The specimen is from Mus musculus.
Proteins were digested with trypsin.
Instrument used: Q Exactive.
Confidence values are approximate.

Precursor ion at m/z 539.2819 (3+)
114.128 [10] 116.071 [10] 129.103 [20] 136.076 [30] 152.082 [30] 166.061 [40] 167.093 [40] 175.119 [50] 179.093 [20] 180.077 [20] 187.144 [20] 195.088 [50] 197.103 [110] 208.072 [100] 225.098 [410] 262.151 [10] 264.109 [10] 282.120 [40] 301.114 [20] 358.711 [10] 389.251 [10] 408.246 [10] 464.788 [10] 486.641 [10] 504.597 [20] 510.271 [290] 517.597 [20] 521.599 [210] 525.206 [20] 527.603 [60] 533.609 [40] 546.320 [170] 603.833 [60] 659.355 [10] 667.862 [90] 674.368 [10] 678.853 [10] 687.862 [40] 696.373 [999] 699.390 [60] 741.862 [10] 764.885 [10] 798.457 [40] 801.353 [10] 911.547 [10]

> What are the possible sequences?
SHGQDYLVGNRLTR - very strong, 99%

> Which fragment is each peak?
136.076: imm(Y)
167.093: int HG-CO
175.119: y1
195.088: int HG
197.103: a2
225.098: b2
264.109: b3-H2O
282.120: b3
301.114: int GQD
358.711: y6 2+
389.251: y3
408.246: y7 2+
464.788: y8 2+
510.271: y13 3+
525.206: b5
533.609: precursor-NH3 3+
546.320: y9 2+
603.833: y10 2+
659.355: y11-NH3 2+
667.862: y11 2+
687.862: y12-NH3 2+
696.373: y12 2+
699.390: y6-NH3
798.457: y7-NH3
801.353: b7
911.547: y8-NH3